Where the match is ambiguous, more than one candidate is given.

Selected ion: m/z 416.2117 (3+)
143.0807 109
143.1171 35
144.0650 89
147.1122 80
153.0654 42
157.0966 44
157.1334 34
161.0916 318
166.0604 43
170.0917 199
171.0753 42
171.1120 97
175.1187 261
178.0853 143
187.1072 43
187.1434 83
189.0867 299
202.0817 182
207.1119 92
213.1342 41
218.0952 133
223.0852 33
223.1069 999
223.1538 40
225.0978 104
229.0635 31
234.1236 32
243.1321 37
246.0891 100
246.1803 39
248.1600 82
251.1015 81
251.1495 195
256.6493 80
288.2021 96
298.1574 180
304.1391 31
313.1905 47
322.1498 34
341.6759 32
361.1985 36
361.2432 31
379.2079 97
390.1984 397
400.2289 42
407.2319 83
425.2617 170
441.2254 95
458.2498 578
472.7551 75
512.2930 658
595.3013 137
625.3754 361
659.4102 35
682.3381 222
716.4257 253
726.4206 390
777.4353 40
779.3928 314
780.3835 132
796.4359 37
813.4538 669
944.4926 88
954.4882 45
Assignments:
| m/z | ion |
|---|---|
| 175.1187 | y1 |
| 288.2021 | y2 |
| 425.2617 | y3 |
| 213.1342 | y3++ |
| 512.2930 | y4 |
| 256.6493 | y4++ |
| 625.3754 | y5 |
| 313.1905 | y5++ |
| 726.4206 | y6 |
| 813.4538 | y7 |
| 407.2319 | y7++ |
| 944.4926 | y8 |
| 472.7551 | y8++ |
| 189.0867 | b2 |
| 796.4359 | y7-NH3 |
| 171.0753 | b2-H2O |
| 161.0916 | a2 |
Match: TSNMSTLSHLR, 0.99
Elemental formula: C50H87N17O18S; Theoretical neutral mass: 1245.6136 Da; Precursor mass error: -0.2 ppm; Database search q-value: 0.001; Precursor neutral mass: 1245.613 Da

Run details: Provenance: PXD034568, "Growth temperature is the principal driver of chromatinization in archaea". Experimental condition: organism: Methanomassiliicoccus luminyensis; strain: DSM 25720; material: cells; extract: whole cell extract; time: 10 days growth. The proteins underwent trypsin digestion. Instrument: Q Exactive, HCD.